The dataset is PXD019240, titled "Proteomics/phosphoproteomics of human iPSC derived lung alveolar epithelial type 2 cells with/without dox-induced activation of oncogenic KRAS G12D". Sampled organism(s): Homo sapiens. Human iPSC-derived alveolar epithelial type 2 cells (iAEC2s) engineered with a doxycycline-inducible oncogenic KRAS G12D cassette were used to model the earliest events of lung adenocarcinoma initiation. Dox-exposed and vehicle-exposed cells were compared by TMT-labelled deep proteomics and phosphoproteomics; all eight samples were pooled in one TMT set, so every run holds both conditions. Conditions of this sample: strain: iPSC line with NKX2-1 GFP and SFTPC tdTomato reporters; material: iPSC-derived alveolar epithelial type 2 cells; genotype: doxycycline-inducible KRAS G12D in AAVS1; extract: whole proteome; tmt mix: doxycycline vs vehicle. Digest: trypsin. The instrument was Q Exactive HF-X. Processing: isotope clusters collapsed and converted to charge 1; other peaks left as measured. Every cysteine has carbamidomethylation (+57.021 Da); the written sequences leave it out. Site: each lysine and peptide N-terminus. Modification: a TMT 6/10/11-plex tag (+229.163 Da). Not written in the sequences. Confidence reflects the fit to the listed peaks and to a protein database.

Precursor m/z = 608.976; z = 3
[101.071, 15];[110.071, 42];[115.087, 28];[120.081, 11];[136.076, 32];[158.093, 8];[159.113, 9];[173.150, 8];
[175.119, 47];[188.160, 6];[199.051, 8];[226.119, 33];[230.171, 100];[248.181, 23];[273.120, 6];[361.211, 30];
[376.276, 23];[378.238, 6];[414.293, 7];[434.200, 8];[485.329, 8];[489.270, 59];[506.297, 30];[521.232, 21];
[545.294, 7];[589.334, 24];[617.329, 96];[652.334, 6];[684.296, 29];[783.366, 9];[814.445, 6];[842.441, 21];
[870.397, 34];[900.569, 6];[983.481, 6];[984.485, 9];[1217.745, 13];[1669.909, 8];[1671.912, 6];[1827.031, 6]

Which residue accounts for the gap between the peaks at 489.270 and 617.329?
Gap of 128.059 observed, consistent with residue mass 128.059 for glutamine (Q).

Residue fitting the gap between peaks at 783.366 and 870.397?
For a gap of 87.031, the match is serine (S), with residue mass 87.032.

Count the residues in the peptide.
Number of residues: 14.

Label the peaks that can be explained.
175.12 -> y1 +R, 434.20 -> y4 +GSD, 521.23 -> y5 +S, 684.30 -> y6 +Y, 783.37 -> y7 +V, 870.40 -> y8 +S, 983.48 -> y9 +I, 361.21 -> b1 +M, 489.27 -> b2 +Q, 617.33 -> b3 +Q, 842.44 -> b5 +PQ, 158.09 -> y1-NH3, 273.12 -> y2-NH3, 589.33 -> a3, 814.45 -> a5, 226.12 -> internal QP, 101.07 -> imm Q, 136.08 -> imm Y, 230.17 -> cleaved tag

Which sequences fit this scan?
MQQPQISVYSGSDR - 99%

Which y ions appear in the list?
y1, y4, y5, y6, y7, y8 and y9.

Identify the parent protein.
Polyhomeotic-like protein 3 (PHC3, Q8NDX5), residues 31 to 44.